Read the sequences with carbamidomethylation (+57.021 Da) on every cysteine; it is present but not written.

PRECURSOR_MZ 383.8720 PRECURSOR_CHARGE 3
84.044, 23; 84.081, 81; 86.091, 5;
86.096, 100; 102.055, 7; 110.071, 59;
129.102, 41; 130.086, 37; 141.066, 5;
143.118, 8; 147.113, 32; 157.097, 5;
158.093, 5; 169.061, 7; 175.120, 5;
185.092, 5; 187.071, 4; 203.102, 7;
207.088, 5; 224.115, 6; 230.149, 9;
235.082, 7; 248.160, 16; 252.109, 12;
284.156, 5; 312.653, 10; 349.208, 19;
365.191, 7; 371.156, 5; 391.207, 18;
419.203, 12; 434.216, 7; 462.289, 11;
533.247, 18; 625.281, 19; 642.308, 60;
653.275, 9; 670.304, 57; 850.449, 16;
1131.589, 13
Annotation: 84.044 -> Imm-E-H2O; 84.081 -> Imm-K-NH3; 86.096 -> Imm-L/I; 102.055 -> a1; 110.071 -> Imm-H; 129.102 -> y1-H2O; 130.086 -> y1-NH3; 147.113 -> y1; 169.061 -> b2-H2O; 185.092 -> int. TT-H2O; 187.071 -> b2; 203.102 -> int. TT; 224.115 -> int. HN-CO; 230.149 -> y2-H2O; 248.160 -> y2; 252.109 -> int. HN; 284.156 -> y7^3; 349.208 -> y3; 365.191 -> int. LHN; 419.203 -> b4-H2O; 462.289 -> y4; 533.247 -> b5-H2O; 670.304 -> b6-H2O; 850.449 -> y7
Hits:
- EGLHNHLTTK (0.99)
Mods: none
Elemental formula: C49H80N16O16
Mass error: +0.3 ppm
Matched intensity: 76%
Bonds covered: 6 of 9
Neutral mass: 1148.594 Da
Order not shown by the fragments: E1-G2, H4-H6

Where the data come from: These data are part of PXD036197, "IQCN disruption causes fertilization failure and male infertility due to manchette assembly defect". The sample comes from Mus musculus. Recorded for this sample: strain: C57BL/6J; material: testis; time: 8 weeks of age; extract: calmodulin immunoprecipitation eluate. Proteolysis was carried out with trypsin. Tandem mass spectra were obtained on Q Exactive HF. Multiply charged fragments may be listed at their singly charged m/z, since the data were charge-deconvoluted.